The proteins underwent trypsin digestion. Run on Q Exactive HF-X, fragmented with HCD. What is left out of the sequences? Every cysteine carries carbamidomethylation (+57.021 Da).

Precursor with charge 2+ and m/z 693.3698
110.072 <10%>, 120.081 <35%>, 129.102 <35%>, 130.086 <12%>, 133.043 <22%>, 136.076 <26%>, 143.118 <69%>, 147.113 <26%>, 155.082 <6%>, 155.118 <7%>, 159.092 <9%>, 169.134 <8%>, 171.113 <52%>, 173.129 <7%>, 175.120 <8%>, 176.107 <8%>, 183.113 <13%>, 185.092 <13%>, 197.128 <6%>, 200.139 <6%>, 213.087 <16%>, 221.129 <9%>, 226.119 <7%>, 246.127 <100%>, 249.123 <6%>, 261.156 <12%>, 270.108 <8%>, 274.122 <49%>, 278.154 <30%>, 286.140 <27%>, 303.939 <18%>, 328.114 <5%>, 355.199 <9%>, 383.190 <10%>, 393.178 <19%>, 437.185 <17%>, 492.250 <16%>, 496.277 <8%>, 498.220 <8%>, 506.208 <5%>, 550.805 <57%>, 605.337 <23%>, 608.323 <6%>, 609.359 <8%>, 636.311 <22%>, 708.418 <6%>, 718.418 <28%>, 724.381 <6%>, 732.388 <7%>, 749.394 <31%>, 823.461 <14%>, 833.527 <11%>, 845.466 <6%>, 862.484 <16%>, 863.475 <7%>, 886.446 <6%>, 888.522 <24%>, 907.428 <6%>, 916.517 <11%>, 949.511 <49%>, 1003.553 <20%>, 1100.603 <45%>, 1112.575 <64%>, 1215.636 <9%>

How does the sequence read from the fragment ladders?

The precursor m/z of 693.3698 at charge 2+ translates to a neutral mass of 1384.725 Da.

y ions in order from the C-terminus, measured from water plus a proton (19.018):
y1 147.113: +128.095 = K
y2 278.154: +131.041 = M
y3 393.178: +115.024 = D
y4 492.250: +99.072 = V
y5 605.337: +113.087 = L/I
y6 718.418: +113.081 = L/I
y8 888.522: +170.104 = a gap that fits A + V, or G + L/I (order open)
y9 1003.553: +115.031 = D
y10 1100.603: +97.050 = P
y11 1215.636: +115.033 = D
How far from the last y ion to MH+? 170.10 = a gap that fits A + V, or G + L/I (order open)

We read the b series from the N-terminus, starting from a proton (1.007):
b2 171.113: +170.106 = a gap that fits A + V, or G + L/I (order open)
b3 286.140: +115.027 = D
b4 383.190: +97.050 = P
b5 498.220: +115.030 = D

Result: [170.106]DPD[170.104]LLVDMK, incomplete where a mass is shown. Leu and Ile weigh the same, so both are written L.

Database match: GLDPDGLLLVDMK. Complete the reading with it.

The gap of 170.106 is GL, calculated 170.106.
The gap of 170.104 is GL, calculated 170.106.
Peptide mass: 1384.727 Da (calculated).

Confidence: 99%
Matched peaks: y1-H2O 129.102 | y1-NH3 130.086 | a2 143.118 | y1 147.113 | b2 171.113 | internal PDG 270.108 | y2 278.154 | b3 286.140 | internal DPD 328.114 | a4 355.199 | b4 383.190 | y3 393.178 | y4 492.250 | internal PDGLL 496.277 | b5 498.220 | y10(2+) 550.805 | y5 605.337 | y11(2+) 608.323 | internal PDGLLL 609.359 | y6 718.418 | y8 888.522 | y9 1003.553 | y10 1100.603 | y11 1215.636
Further peaks fit a co-eluting peptide: CLYSLINEAFR (2+), giving y1 175.120 | b2 274.122 | b3 437.185 | y5 636.311 | y6 749.394 | y7 862.484 | y8 949.511 | y9 1112.575